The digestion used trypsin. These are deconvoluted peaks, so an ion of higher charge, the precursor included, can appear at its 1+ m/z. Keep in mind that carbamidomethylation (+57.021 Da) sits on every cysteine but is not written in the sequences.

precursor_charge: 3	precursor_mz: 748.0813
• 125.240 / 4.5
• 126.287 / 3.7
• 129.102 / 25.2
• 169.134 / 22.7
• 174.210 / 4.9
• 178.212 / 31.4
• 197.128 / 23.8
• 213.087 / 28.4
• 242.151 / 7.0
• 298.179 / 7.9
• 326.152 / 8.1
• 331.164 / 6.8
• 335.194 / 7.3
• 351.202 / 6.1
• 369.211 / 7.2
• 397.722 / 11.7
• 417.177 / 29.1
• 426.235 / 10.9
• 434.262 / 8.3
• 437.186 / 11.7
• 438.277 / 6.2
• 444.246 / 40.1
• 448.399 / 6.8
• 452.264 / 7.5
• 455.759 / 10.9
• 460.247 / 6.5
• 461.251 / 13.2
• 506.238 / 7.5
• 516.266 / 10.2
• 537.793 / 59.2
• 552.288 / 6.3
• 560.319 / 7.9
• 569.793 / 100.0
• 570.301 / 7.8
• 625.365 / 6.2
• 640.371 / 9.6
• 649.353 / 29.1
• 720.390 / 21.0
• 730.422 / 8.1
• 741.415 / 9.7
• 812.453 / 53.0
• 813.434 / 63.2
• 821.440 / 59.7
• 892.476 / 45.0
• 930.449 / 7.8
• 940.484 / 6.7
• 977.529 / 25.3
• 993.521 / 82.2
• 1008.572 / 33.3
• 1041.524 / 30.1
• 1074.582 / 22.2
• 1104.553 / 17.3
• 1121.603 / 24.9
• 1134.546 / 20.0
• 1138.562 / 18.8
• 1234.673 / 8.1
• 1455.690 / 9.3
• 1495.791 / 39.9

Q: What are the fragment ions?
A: 335.194: y3 +TSK, 434.262: y4 +V, 649.353: y6 +SQ, 720.390: y7 +A, 821.440: y8 +T, 892.476: y9 +A, 993.521: y10 +T, 1234.673: y12 +LQ, 331.164: b3 +DSK, 444.246: b4 +L, 640.371: b6 +PV, 741.415: b7 +T, 812.453: b8 +A, 1008.572: b10 +PV, 625.365: b12++ +LQ, 129.102: y1-H2O, 1104.553: y11-NH3, 552.288: y11-H2O++, 426.235: b4-H2O, 397.722: b8-H2O++, 298.179: int PVT

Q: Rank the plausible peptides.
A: DSKLPVTAPVLQTATASQVTSK
Chance of being right: 99%

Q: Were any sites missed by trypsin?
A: No cut occurred after K3, so the count is 1.

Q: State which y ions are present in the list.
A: y3, y4, y6, y7, y8, y9, y10 and y12.

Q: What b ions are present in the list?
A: b3, b4, b6, b7, b8, b10 and b12.

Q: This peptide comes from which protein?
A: ATP-binding cassette sub-family F member 3 (LOC113504503, A0A7E5WR56, Trichoplusia ni), residues 139 to 160.